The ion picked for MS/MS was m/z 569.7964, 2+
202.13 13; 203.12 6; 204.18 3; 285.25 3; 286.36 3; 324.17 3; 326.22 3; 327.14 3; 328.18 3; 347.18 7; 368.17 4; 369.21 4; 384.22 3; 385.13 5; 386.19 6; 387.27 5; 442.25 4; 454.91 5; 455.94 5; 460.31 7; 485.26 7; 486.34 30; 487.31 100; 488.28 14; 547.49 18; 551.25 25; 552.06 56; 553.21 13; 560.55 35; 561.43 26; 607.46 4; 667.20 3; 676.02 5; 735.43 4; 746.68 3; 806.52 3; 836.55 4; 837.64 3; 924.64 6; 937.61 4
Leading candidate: NSTTQFIATR 99%
Molecular formula: C48H79N15O17
Share of listed intensity explained: 20%
Bond coverage: 6 of 9
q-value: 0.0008
Protein match: Vacuolar protein sorting-associated protein 5 (VPS5, Q92331)
Residues: 106-115
Measured neutral mass: 1137.578 Da
Peak labels: 202.13 = b2; 285.25 = b3-H2O; 347.18 = y3; 386.19 = b4-H2O; 442.25 = y4-H2O; 460.31 = y4; 560.55 = parent-H2O++; 607.46 = y5; 735.43 = y6; 836.55 = y7; 937.61 = y8

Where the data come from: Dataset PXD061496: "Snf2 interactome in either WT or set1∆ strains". The specimen is from Saccharomyces cerevisiae. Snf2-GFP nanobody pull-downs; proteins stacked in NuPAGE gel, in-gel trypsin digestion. Sample details: material: Snf2-GFP affinity purification; extract: GFP nanobody pull-down, in-gel trypsin digest. The protease used was trypsin. Instrument = Orbitrap Fusion. Low-resolution MS/MS; allow 0.5 m/z on fragment masses.